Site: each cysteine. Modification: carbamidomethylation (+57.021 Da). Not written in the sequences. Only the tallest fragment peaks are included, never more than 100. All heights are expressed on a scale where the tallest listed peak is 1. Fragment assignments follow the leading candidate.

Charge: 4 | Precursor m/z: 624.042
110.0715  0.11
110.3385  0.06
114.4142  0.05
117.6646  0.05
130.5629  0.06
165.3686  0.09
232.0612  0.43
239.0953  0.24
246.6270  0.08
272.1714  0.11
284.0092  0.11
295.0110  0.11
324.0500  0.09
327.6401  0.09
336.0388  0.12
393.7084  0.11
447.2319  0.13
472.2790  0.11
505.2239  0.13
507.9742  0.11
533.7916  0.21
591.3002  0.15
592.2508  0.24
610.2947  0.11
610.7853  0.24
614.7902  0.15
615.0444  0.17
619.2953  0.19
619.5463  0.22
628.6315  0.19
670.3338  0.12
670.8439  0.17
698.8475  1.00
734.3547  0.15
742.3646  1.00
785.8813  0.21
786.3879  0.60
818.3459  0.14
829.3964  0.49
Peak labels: y2 (272.1714); y9(2+) (533.7916); y10(2+) (591.3002); y12(2+) (670.3338); y12(3+) (447.2319); y13(2+) (698.8475); y14(2+) (742.3646); y15(2+) (785.8813); y16(2+) (829.3964); y18(3+) (628.6315); b9(2+) (505.2239); b5-NH3 (592.2508); b7-NH3 (818.3459); p-H2O(4+) (619.2953); immonium H (110.0715); p-H2O(4+) M+1 (619.5463); y15(2+) M+1 (786.3879)
Peptide: QQQHSPESSSGSADVHSVSERPR with an M+1 precursor
How sure: 80%
Other possibilities: other, probability 20%
Neutral mass: 2492.139 Da (M+1 peak)

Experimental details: Derived from Homo sapiens. Enzyme: trypsin. Peptide fragmentation: HCD.